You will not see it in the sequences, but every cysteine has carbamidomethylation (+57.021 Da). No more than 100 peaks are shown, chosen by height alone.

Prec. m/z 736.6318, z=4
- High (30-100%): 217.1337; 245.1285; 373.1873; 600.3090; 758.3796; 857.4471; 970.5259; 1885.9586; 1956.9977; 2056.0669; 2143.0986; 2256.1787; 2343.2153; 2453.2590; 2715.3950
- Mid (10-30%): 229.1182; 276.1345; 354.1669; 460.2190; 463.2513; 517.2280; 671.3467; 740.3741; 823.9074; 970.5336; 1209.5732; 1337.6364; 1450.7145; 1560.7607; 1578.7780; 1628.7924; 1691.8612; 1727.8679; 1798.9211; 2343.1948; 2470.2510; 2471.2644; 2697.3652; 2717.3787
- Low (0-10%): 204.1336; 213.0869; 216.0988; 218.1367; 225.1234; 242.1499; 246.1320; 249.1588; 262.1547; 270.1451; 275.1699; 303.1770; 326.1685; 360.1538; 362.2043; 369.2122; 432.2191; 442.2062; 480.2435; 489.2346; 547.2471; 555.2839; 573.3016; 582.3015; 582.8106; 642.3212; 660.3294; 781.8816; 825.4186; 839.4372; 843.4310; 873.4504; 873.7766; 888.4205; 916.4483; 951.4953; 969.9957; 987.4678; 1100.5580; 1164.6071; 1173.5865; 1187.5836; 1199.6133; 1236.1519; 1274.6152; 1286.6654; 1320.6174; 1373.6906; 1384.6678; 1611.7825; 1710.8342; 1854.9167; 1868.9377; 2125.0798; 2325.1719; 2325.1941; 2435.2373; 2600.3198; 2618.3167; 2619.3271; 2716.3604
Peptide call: LDPFQSLSVASIERDESVLVSAHTSAGK
How sure: 0.99
Chemical formula: C127H207N35O45 | Theoretical neutral mass: 2942.4985 Da | Intensity explained: 66% | Backbone bonds with an ion: 19 of 27 | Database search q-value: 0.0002 | Measured neutral mass: 2942.498 Da | Order not fixed by the main ion series: L1-D2, F4-Q5, E13-V18, G27-K28
Marked peaks: y2 (204.1336), internal DP (213.0869), internal QS (216.0988), internal PF-CO (217.1337), internal PF-CO isotope (218.1367), b2 (229.1182), internal PF (245.1285), internal PF isotope (246.1320), y3 (275.1699), internal FQ (276.1345), b3 (326.1685), internal DPF (360.1538), y4 (362.2043), internal PFQ (373.1873), internal PFQS (460.2190), y5 (463.2513), internal PFQSL (573.3016), y6-H2O (582.3015), y6 (600.3090), y7 (671.3467), y8-H2O (740.3741), y8 (758.3796), y9-H2O (839.4372), y16^2+ (843.4310), y9 (857.4471), y25^3+ (873.4504), y19-H2O^2+ (969.9957), y10 (970.5336), y17 (1798.9211), y18-NH3 (1868.9377), y18 (1885.9586), y19 (1956.9977), y20 (2056.0669), y21-H2O (2125.0798), y21 (2143.0986), y22 (2256.1787), y23-H2O (2325.1941), y23 (2343.2153), y24-H2O (2453.2590), y25-H2O (2600.3198), y26-H2O (2697.3652), y26 (2715.3950)

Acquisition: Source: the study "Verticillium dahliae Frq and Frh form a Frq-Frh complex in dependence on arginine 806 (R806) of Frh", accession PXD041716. Biological source: Verticillium dahliae JR2. Experimental condition: strain: JR2; material: mycelium; medium: simulated xylem medium; time: 2 days; extract: GFP pull-down eluate. The proteins had been digested by trypsin. Data were collected on Q Exactive HF. Note that fragments of known charge are reported as if singly charged.